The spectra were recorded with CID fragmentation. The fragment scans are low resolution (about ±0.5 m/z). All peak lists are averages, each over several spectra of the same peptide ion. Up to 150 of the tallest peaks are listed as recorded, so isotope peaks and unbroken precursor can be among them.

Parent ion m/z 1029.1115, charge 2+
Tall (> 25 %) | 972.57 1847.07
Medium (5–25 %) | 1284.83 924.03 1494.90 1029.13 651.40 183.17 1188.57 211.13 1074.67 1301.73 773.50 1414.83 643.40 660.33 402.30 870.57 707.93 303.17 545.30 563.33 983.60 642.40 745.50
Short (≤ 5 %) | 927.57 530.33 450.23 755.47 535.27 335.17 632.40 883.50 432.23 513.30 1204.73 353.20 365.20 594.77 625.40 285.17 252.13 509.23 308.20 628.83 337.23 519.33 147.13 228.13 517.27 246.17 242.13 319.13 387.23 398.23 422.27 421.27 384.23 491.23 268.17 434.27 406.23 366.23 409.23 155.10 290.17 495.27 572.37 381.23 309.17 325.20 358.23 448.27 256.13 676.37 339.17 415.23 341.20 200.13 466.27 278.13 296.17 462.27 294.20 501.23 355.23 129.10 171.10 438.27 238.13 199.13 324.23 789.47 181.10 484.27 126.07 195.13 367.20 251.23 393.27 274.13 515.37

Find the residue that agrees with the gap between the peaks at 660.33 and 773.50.
With a residue mass of 113.08, leucine or isoleucine (L/I) matches the gap of 113.17.

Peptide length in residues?
Peptide length = 20 residues.

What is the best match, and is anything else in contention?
{"LPPGPTPLPIFGNILQVGVK": "very strong, 99%"}

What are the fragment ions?
183.17 is a2+ | 211.13 is b2+ | 285.17 is y3-H2O+ | 303.17 is y3+ | 365.20 is b4+ | 402.30 is y4+ | 513.30 is y5-NH3+ | 530.33 is y5+ | 535.27 is a6+ | 545.30 is b6-H2O+ | 563.33 is b6+ | 625.40 is y6-H2O+ | 632.40 is a7+ | 642.40 is b7-H2O+ | 643.40 is y6+ | 660.33 is b7+ | 745.50 is a8+ | 755.47 is b8-H2O+ | 773.50 is b8+ | 924.03 is y18++ | 927.57 is y9+ | 972.57 is y19++ | 983.60 is b10+ | 1074.67 is y10+ | 1284.83 is y12+ | 1301.73 is b13+ | 1414.83 is b14+ | 1494.90 is y14+ | 1847.07 is y18+

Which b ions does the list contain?
b2, b4, b6, b7, b8, b10, b13 and b14.